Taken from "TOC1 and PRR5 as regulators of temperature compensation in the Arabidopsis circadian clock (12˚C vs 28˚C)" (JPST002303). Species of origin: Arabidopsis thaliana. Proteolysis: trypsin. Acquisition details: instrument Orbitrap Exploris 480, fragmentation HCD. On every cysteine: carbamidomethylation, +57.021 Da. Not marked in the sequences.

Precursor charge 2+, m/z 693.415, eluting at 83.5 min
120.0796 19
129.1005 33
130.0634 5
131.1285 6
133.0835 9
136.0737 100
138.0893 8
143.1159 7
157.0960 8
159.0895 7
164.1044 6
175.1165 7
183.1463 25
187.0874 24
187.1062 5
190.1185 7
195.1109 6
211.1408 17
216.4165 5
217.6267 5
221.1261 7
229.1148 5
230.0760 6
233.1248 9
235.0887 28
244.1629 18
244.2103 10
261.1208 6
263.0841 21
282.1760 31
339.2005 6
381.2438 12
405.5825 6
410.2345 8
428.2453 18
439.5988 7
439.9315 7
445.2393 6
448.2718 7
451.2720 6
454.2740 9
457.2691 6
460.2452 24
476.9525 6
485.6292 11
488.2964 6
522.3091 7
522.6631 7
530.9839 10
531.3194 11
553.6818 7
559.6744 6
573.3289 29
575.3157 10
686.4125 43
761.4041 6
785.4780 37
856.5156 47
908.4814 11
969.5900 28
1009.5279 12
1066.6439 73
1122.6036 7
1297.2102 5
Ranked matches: {"GVYPLAVILSPTR": "confident"}
Mods: none
Monoisotopic mass: 1384.8078 Da
Intensity explained: 56%
Cleavages seen: 9 of 12
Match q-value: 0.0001
From protein: DEAD-box ATP-dependent RNA helicase 52 (RH52, Q9M2F9)
Location: 222-234
Taxon: Arabidopsis thaliana
Precursor neutral mass: 1384.815 Da
Annotated peaks: y1 = 175.1165; y4 = 460.2452; y5 = 573.3289; y6 = 686.4125; y7 = 785.4780; y8 = 856.5156; y9 = 969.5900; y10 = 1066.6439; b2 = 157.0960; a2 = 129.1005; internal PL-CO = 183.1463; internal PL = 211.1408; internal YP-CO = 233.1248; internal YP = 261.1208; internal PLA = 282.1760; internal PLAV = 381.2438; internal YPLA = 445.2393; Imm-Y = 136.0737